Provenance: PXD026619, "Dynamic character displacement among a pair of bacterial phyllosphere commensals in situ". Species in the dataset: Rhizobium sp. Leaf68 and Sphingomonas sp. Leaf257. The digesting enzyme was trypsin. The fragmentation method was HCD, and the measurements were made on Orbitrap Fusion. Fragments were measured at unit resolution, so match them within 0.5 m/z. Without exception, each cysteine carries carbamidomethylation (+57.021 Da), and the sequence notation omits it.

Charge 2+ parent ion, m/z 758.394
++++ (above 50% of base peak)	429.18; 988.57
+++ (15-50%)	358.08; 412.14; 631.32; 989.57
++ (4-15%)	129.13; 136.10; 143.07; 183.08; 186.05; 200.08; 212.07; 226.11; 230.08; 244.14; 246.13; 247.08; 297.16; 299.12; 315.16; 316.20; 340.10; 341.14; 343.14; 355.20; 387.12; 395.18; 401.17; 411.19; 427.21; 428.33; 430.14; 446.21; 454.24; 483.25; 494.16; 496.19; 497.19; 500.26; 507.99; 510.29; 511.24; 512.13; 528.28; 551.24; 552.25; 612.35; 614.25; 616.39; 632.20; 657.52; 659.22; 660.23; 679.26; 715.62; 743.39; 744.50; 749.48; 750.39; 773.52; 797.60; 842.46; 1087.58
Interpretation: NDQAVPFIGQAEVK - secure, 99%
Molecular formula: C67H106N18O22
Protein match: TonB-dependent receptor (N4G62_00140, A0ABU5LKH5)
Observed mass: 1514.773 Da
Fragment ions:
ion	m/z
y2	246.13
y6	631.32
y9	988.57
y10	1087.58
b2	230.08
b3	358.08
b4	429.18
b5	528.28
y1-H2O	129.13
y4-H2O	428.33
y6-NH3	614.25
b2-H2O	212.07
b3-H2O	340.10
b3-NH3	341.14
b4-H2O	411.19
b4-NH3	412.14
b5-H2O	510.29
b5-NH3	511.24
a4	401.17
a5	500.26
prec-H2O^2	749.48
b4 M+1	430.14
b5-NH3 M+1	512.13
y6 M+1	632.20
y9 M+1	989.57